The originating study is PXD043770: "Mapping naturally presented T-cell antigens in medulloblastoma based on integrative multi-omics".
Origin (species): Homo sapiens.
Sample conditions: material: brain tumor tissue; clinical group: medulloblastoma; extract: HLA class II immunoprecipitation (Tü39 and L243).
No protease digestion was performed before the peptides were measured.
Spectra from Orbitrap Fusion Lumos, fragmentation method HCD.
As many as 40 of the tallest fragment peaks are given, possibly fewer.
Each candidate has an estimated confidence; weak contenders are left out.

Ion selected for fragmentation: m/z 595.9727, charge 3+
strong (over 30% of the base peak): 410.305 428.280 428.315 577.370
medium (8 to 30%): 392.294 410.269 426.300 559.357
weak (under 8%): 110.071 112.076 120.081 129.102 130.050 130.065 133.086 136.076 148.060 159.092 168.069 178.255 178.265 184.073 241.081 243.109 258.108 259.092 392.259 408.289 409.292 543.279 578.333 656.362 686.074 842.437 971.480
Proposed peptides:
1) GKEDLIWELLNQAQE (90%)
Modifications: none | Error: +1.0 ppm | Share of listed intensity explained: 5% | Backbone bonds with an ion: 5 of 14 | From protein: Serotransferrin (TF, P02787) | Organism: Homo sapiens | Precursor neutral mass: 1784.896 Da
Ions assigned: 148.060 y1, 543.279 b5, 656.362 b6, 842.437 b7, 971.480 b8, 130.050 y1-H2O, 258.108 y2-H2O, 259.092 y2-NH3, 159.092 imm(W)